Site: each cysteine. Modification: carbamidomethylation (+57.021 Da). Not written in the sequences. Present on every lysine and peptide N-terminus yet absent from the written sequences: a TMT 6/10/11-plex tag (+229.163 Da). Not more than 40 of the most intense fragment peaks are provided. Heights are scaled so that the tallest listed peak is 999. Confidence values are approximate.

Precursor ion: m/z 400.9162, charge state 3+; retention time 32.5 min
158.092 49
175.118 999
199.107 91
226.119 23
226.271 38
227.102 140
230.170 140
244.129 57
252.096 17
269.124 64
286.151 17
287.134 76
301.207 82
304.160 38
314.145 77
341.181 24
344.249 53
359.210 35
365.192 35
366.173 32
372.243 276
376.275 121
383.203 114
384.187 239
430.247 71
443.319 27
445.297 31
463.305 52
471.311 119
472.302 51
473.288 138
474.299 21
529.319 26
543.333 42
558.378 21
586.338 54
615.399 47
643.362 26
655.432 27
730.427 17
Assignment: AAVDGLS[Dehydrated]K
Confidence: 55%
Not ruled out: none in contention
Observed mass: 1199.727 Da
Interpreted peaks: 230.17 [whole tag] | 301.21 [b1] | 344.25 [a2] | 372.24 [b2] | 376.28 [y1] | 443.32 [a3] | 445.30 [y2] | 471.31 [b3] | 558.38 [y3] | 586.34 [b4] | 615.40 [y4] | 643.36 [b5] | 730.43 [y5]

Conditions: Biological source: Homo sapiens. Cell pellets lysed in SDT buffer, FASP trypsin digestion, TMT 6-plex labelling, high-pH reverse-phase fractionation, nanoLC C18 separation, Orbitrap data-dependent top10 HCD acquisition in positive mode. Sample details: strain: SaOS-2; material: osteosarcoma cells; tmt mix: MST4 overexpression and empty vector control, three replicates each. The peptides result from digestion with trypsin. For these measurements the instrument was Orbitrap Fusion and fragmentation was done by HCD.